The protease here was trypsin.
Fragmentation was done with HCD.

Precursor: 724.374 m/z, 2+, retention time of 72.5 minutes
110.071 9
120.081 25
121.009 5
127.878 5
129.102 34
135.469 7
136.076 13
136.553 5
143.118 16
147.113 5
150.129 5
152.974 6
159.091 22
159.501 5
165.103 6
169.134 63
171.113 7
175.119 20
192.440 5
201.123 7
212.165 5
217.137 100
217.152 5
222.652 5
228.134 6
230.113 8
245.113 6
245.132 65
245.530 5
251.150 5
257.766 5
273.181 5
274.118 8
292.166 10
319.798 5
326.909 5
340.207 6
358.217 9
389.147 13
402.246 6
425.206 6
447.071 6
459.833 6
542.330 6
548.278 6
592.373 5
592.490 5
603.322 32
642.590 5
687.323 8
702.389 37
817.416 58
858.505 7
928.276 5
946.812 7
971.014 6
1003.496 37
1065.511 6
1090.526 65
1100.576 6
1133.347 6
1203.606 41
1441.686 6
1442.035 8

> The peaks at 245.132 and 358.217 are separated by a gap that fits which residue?
Spacing 113.085 -> leucine or isoleucine (L/I), residue mass 113.084.

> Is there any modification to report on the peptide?
Negative.

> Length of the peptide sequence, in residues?
The peptide has 13 residues.

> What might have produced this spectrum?
LMLSWDVSNGVAR [secure]

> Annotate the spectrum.
143.118 -> int. VA-CO, 159.091 -> immonium W, 171.113 -> int. VA, 175.119 -> y1, 201.123 -> int. LS, 217.137 -> a2, 228.134 -> int. GVA, 245.132 -> b2, 274.118 -> int. SW, 340.207 -> b3-H2O, 358.217 -> b3, 389.147 -> int. SWD, 402.246 -> y4, 603.322 -> y6, 702.389 -> y7, 817.416 -> y8, 1003.496 -> y9, 1090.526 -> y10, 1203.606 -> y11